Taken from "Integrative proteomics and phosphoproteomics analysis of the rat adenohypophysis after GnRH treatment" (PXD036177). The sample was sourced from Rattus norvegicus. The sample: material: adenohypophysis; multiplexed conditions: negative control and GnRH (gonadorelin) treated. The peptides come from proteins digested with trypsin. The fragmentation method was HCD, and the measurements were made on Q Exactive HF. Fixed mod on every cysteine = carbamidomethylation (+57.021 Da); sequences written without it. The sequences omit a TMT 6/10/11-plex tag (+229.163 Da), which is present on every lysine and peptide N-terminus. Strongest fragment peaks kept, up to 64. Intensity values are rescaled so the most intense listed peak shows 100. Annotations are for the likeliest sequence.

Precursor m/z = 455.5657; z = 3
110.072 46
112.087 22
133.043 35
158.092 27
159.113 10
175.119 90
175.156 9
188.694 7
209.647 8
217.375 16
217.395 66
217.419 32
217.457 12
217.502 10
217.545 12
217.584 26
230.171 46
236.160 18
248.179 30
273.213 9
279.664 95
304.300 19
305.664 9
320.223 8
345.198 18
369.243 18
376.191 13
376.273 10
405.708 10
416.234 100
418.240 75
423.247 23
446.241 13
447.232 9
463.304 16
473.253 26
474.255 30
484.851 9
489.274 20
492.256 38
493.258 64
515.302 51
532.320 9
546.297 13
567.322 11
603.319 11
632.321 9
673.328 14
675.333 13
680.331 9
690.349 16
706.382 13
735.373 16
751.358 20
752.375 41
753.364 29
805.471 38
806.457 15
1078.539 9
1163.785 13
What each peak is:
y1	175.119
y4	418.240
y5	546.297
y6	603.319
y7	690.349
b1	345.198
b2	416.234
b3	515.302
b4	675.333
y1-NH3	158.092
y7-NH3	673.328
imm R-NH3	112.087
imm C(cam)	133.043
intact tag	230.171
Proposed sequence: DAVCSGQATAR [99%]
Share of listed intensity explained: 35%
Bonds covered: 8 of 10
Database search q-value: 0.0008
Protein match: ATP-binding cassette sub-family A member 2 (Abca2, Q9ESR9)
Position in protein: 265-275
Protein's organism: Rattus norvegicus